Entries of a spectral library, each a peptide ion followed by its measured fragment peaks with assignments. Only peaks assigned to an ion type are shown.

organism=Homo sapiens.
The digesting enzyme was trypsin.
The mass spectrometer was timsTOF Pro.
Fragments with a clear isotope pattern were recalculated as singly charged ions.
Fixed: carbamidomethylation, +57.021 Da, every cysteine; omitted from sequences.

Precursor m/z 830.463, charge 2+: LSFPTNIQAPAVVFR
330.176 , 59 "b3-H2O"
421.259 , 55 "y3"
426.232 , 63 "internal-PTNI"
554.291 , 72 "internal-PTNIQ"
608.339 , 104 "y11 2+"
625.328 , 96 "internal-PTNIQA"
642.322 , 87 "b6-H2O"
643.311 , 70 "b6-NH3"
648.364 , 50 "y12-NH3 2+"
688.416 , 435 "y6"
756.384 , 54 "b7-NH3"
759.448 , 287 "y7"
773.412 , 106 "b7"
887.510 , 517 "y8"
1000.599 , 92 "y9"
1114.637 , 71 "y10"
1312.740 , 999 "y12"
1459.802 , 343 "y13"
Confidence: 0.99